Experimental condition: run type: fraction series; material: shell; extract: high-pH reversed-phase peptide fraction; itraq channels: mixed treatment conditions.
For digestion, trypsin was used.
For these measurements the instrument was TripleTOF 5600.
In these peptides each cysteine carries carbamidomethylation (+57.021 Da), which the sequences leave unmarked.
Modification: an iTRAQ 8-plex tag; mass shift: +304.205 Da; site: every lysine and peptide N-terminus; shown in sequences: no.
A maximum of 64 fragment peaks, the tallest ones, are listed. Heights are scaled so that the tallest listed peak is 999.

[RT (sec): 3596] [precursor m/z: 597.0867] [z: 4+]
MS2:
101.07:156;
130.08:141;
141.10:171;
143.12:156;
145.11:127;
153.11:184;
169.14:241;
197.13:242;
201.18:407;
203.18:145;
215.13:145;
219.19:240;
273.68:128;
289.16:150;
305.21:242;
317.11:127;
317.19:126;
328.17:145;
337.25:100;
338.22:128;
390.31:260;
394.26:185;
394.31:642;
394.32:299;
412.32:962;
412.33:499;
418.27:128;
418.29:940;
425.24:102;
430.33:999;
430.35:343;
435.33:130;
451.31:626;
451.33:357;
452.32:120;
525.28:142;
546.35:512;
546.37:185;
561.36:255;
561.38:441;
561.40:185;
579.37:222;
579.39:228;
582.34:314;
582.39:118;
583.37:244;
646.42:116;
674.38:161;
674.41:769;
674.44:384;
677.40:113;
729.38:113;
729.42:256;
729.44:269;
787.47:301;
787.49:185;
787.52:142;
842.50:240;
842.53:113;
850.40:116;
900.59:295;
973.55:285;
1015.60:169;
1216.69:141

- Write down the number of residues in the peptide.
  15 residues.

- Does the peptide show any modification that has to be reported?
  Nope.

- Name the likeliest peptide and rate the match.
  LQQLIDSNPVMLFMK
Estimated confidence: 0.99
Next best: none

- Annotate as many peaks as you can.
  305.21 is intact tag | 328.17 is int PVM | 390.31 is a1 | 418.29 is b1 | 451.31 is y1 | 546.35 is b2 | 646.42 is a3 | 674.41 is b3 | 729.42 is y3 | 787.49 is b4 | 842.50 is y4 | 900.59 is b5 | 973.55 is y5 | 1015.60 is b6 | 1216.69 is b8

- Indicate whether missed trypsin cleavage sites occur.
  Missed cleavages: none.

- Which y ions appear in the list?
  y1, y3, y4 and y5.

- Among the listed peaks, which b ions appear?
  b1, b2, b3, b4, b5, b6 and b8.